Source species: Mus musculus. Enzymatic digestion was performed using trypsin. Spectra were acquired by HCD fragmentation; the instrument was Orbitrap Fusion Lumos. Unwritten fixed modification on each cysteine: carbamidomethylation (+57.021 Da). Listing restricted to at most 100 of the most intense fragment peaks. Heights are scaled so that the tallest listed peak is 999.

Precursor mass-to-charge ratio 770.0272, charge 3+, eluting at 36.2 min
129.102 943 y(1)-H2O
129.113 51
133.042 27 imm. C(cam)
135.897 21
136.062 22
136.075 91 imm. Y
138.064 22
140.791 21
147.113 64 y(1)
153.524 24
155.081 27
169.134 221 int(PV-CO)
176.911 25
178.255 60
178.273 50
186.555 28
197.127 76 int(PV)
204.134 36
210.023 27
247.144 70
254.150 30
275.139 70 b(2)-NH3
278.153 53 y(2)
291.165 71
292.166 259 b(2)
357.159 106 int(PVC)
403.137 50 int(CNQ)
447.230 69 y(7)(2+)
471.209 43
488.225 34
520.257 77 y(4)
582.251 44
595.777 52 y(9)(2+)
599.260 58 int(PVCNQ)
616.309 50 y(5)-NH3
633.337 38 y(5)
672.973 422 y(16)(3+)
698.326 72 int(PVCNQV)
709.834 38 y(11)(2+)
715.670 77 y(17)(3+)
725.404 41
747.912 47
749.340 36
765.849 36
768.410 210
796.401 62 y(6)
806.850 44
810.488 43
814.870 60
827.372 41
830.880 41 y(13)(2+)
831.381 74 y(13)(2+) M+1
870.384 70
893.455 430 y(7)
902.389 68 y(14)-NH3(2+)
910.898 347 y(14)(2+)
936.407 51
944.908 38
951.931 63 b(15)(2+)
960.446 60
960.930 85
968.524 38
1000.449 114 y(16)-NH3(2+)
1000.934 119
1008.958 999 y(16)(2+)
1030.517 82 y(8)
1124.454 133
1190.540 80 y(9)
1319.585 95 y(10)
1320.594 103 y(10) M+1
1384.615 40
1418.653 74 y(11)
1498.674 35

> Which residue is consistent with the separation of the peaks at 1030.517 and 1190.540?
The distance between the peaks is 160.023, which fits the residue mass of cysteine (C) with carbamidomethylation, 160.031.

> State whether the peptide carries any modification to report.
None.

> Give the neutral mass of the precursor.
It comes to 2307.060 Da, via (m/z − 1.00728) × 3.

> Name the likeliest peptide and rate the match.
YKPVCNQVECHPYLNQMK (0.99)